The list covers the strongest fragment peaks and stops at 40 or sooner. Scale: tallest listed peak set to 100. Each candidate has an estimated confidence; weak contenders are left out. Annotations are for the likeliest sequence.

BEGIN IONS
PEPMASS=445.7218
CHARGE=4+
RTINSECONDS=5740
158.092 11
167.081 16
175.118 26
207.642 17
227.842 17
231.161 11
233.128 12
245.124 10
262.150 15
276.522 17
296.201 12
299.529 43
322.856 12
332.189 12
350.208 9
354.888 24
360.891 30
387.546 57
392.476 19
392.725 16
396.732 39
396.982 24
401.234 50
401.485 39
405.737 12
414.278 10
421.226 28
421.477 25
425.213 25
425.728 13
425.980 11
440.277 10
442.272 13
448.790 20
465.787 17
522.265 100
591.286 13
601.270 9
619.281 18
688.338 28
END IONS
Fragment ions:
  175.118 y1
  262.150 y2
  425.213 y3
  522.265 y4
  231.161 b1 2+
  414.278 b4 2+
  276.522 b4 3+
  332.189 b5 3+
  158.092 y1-NH3
  245.124 y2-NH3
  591.286 y5-H3PO4
  688.338 y6-H3PO4
  448.790 b5-H3PO4 2+
  421.226 p-H3PO4 4+
  421.477 p-H3PO4 4+ isotope
Candidate peptides:
1. (+304.21)-RLPRS(+79.97)PS(+79.97)PYSR [confident, 99%]
Elemental formula: C65[13C]7H121N21[15N]2O25P2
Calculated mass: 1778.8555 Da
Protein match: Cyclin-dependent kinase 13 (CDK13, Q14004)
Protein's organism: Homo sapiens
Precursor neutral mass: 1778.858 Da

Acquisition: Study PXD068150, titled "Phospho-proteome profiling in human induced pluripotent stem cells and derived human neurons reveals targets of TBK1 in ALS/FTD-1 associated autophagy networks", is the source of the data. Source species: Homo sapiens. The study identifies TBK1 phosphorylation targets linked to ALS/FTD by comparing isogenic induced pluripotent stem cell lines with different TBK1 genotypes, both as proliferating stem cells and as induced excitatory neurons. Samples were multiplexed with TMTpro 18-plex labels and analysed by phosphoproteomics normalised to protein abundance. Cell pellets lysed in guanidine HCl, reduced, alkylated, LysC/trypsin digested, TMTpro 18-plex labelled and pooled; TiO2 phosphopeptide enrichment with flow-through kept; high-pH reversed-phase fractionation; Orbitrap LC-MS/MS with HCD MS2. Experimental condition: method: TMTpro 18-plex, Orbitrap HCD MS2. Peptides were generated by digestion with trypsin. Fragmentation = HCD.